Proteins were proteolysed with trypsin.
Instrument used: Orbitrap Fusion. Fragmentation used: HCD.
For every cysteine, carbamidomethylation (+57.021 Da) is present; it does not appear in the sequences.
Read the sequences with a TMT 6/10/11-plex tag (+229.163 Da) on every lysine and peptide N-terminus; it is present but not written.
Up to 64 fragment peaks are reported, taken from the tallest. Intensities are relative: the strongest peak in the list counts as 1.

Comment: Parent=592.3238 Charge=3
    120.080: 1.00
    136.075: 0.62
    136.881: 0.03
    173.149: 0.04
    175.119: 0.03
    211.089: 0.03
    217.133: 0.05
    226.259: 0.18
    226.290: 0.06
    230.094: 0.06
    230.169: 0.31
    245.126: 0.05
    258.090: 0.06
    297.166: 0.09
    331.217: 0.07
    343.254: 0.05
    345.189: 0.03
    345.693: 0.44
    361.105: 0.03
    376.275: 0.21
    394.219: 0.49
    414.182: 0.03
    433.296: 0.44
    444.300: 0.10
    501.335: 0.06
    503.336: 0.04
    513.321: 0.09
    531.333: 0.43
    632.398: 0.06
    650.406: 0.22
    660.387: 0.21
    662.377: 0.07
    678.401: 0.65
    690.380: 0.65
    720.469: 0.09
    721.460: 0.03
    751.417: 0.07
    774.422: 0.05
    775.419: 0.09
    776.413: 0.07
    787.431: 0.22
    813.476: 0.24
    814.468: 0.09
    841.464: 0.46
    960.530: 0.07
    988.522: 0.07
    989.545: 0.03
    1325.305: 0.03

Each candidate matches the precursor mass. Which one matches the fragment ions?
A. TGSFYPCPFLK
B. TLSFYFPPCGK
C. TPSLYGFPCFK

Final answer: B, TLSFYFPPCGK. Count the b and y ions that match: 2 for A, 13 for B and 2 for C.

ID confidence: 99%
Fragment assignments: 376.275 y1+, 433.296 y2+, 297.166 y3++, 690.380 y4+, 345.693 y4++, 787.431 y5+, 394.219 y5++, 331.217 b1+, 444.300 b2+, 531.333 b3+, 678.401 b4+, 841.464 b5+, 988.522 b6+, 513.321 b3-H2O+, 660.387 b4-H2O+, 503.336 a3+, 650.406 a4+, 217.133 internal-FP-CO, 230.094 internal-PC-CO, 245.126 internal-FP, 258.090 internal-PC, 120.080 immonium F, 136.075 immonium Y, 230.169 tag ion